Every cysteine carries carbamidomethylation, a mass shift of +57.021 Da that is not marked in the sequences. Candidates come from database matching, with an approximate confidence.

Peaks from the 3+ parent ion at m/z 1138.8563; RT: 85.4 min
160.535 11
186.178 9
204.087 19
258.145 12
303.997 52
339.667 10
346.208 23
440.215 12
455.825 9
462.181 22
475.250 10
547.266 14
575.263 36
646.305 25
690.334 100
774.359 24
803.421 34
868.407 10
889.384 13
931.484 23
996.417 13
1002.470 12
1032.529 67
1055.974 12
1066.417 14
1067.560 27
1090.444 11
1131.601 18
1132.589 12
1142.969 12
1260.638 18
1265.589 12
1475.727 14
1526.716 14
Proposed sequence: PGCFIAGADLNM(ox)LNSCTTSQEVTQISQEAQK
Conf.: 99%
Modifications: oxidation on M12
Calculated mass: 3413.5538 Da
Precursor error: -2.0 ppm
Cleavages seen: 15 of 30
Residues the ladder does not order: P1-F4, G7-A8, N11-T18, S19-Q20, S26-Q27, A29-K31
Explained peaks: 690.334 [y6], 1032.529 [y9], 575.263 [b5], 803.421 [y7], 646.305 [b6], 774.359 [b8], 346.208 [y3], 931.484 [y8], 462.181 [b4], 1131.601 [y10], 1260.638 [y11], 1475.727 [y13], 547.266 [a5], 889.384 [b9], 258.145 [y2-17], 1002.470 [b10], 475.250 [y4]

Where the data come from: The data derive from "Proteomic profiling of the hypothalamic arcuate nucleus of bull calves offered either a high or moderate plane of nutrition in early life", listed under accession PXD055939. Source species: Bos taurus. Tissue homogenised with beads, protein extracted and digested with the PreOmics iST kit; peptides in 3% acetonitrile/0.1% formic acid analysed by label-free nanoLC-MS/MS on an M-Class UPLC coupled to a Q Exactive HF-X; MaxQuant/Andromeda search. Recorded for this sample: material: hypothalamic arcuate nucleus. Proteolytic enzyme: trypsin. Fragmentation method: HCD.